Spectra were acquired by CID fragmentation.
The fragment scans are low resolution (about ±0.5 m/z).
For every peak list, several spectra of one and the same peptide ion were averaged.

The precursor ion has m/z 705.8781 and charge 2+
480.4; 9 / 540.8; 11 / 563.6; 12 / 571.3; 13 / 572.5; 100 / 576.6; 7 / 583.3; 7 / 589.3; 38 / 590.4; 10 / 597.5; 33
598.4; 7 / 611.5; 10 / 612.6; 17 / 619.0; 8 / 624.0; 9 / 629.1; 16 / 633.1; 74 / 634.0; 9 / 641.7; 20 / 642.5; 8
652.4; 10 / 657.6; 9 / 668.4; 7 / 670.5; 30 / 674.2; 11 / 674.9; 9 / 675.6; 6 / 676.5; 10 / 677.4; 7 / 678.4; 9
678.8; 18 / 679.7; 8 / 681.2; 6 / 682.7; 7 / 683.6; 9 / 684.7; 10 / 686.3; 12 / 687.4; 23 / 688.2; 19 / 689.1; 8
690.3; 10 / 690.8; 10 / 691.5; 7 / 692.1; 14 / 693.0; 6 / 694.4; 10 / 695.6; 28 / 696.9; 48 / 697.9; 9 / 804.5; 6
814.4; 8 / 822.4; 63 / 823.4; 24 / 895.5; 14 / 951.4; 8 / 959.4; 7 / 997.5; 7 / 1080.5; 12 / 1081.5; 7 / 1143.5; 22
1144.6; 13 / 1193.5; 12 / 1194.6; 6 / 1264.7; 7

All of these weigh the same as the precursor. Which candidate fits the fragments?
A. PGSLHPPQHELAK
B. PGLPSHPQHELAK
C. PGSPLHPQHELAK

(B)
How many b and y ions match? 13 for A, 17 for B and 15 for C.

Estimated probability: 0.99
Annotated peaks: 572.5 y10 2+, 633.1 b12 2+, 822.4 y7, 696.9 parent-H2O 2+, 589.3 b6, 597.5 b11 2+ or y5, 823.4 y7 M+1, 1143.5 y10, 629.1 y11 2+, 571.3 b6-H2O, 1144.6 y10 M+1, 686.3 b7, 1080.5 b10, 1193.5 b11, 590.4 b6 M+1, 657.6 y12 2+, 480.4 y8 2+, 951.4 b9, 814.4 b8, 959.4 y8, 1081.5 b10 M+1, 1264.7 b12, 668.4 b7-H2O, 1194.6 b11 M+1, 804.5 y7-H2O